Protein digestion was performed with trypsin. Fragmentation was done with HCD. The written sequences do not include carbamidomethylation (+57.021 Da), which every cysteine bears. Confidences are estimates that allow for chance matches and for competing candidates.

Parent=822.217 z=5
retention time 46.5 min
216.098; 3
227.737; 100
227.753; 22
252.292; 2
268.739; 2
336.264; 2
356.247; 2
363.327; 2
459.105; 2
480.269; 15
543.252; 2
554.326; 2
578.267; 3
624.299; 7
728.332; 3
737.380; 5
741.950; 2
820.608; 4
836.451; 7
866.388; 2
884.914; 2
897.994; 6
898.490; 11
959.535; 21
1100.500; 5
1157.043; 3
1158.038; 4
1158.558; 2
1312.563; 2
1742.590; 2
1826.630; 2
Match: SQQQKPEEEAVSSSQSPAATEIPGPLGSDLVPPLPFFNK (confidence 60%); alternatively something else (confidence 40%)
Measured neutral mass: 4106.049 Da
Assignments: y8 (959.535), y8^2 (480.269), y17^2 M+1 (898.490), y17^2 (897.994), b21^2 (1100.500), b10^2 (578.267), b2 (216.098), b22^2 (1157.043)